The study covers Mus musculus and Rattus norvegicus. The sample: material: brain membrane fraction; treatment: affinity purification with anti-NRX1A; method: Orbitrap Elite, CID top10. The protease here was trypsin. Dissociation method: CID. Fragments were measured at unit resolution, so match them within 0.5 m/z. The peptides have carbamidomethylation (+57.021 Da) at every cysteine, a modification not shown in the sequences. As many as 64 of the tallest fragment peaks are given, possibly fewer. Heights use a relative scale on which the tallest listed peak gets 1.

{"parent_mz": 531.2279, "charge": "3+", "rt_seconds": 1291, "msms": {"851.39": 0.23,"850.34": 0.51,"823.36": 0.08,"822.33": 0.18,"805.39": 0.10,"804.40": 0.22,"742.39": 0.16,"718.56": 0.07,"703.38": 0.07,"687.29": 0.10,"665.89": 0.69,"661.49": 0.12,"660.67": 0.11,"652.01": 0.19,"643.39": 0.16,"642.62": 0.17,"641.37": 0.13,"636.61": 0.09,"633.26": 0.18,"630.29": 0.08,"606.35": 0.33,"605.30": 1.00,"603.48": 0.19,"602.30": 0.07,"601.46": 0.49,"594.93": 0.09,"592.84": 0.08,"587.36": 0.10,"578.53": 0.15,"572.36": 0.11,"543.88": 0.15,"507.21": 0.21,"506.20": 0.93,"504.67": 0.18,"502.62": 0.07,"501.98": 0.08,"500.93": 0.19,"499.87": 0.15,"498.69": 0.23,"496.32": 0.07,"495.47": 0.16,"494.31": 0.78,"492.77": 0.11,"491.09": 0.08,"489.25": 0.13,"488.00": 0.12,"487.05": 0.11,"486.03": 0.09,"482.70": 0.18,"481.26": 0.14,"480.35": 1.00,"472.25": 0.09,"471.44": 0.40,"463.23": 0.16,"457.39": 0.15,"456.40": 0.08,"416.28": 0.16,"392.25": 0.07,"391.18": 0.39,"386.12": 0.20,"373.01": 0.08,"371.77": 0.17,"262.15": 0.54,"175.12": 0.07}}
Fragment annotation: y_1 +R at 175.12, y_2 +S at 262.15, y_3 +E at 391.18, y_4 +D at 506.20, y_5 +V at 605.30, y_6 +H at 742.39, y_6(2+) at 371.77, y_11(2+) at 661.49, b_3 +NRD at 386.12, b_5 +EG at 572.36, b_6 +S[Formyl] at 687.29, b_7 +Y at 850.34, b_8(2+) +H at 494.31, b_9(2+) +V at 543.88, b_10(2+) +D at 601.46, b_11(2+) +E at 665.89, y_3 M+1 at 392.25, y_4 M+1 at 507.21, y_5 M+1 at 606.35, b_7 M+1 at 851.39
Candidate: NRDEGS[Formyl]YHVDESR (80%) or [Formyl]-NRDEGSYHVDESR (5%)
Measured neutral mass: 1590.662 Da